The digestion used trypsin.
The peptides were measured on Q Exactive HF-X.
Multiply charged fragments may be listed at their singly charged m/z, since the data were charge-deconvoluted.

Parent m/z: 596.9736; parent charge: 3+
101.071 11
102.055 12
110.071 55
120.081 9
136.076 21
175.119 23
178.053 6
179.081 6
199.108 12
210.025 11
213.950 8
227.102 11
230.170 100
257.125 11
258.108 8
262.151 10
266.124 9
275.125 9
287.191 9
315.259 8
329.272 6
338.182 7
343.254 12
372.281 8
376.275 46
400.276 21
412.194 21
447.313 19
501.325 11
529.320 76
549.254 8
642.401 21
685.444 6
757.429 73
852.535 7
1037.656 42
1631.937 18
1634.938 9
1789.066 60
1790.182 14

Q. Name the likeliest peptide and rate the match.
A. {"(tmt)-GLELDPEGSLHHQQ": "confident"}

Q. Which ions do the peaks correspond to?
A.
m/z 101.071: imm Q
m/z 102.055: imm E
m/z 110.071: imm H
m/z 230.170: tag ion
m/z 257.125: y2-H2O
m/z 258.108: y2-NH3
m/z 287.191: b1
m/z 338.182: int(SLH)
m/z 372.281: a2
m/z 400.276: b2
m/z 412.194: y3
m/z 501.325: a3
m/z 529.320: b3
m/z 549.254: y4
m/z 642.401: b4
m/z 757.429: b5

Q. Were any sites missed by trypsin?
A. There are none.